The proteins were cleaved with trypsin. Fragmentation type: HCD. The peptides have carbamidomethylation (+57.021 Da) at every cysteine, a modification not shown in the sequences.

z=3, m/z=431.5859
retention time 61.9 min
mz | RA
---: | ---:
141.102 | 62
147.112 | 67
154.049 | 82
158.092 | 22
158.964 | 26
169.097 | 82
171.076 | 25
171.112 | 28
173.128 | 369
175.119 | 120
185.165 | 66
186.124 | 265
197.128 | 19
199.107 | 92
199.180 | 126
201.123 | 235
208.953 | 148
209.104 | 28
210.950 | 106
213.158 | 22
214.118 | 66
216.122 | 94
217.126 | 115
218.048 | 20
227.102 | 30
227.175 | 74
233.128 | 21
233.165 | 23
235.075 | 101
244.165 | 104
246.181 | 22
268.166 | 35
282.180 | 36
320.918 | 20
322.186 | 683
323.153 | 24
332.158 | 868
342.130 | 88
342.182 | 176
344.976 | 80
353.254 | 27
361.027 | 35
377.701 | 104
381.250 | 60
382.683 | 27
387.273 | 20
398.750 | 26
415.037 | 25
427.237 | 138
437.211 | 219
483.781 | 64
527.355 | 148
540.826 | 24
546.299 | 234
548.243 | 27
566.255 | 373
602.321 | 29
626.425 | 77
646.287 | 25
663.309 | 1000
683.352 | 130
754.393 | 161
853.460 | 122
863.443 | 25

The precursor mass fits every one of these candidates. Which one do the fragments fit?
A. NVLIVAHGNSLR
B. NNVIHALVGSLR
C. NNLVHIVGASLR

It's A: NVLIVAHGNSLR. Match counts for b and y ions: 10 for A, 1 for B and 2 for C.

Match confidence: near certain, 99%
Explained peaks: 158.092 is y1-NH3, 175.119 is y1, 186.124 is a2, 214.118 is b2, 342.182 is y6^2, 377.701 is y7^2, 427.237 is y8^2, 483.781 is y9^2, 546.299 is y5, 683.352 is y6, 754.393 is y7, 853.460 is y8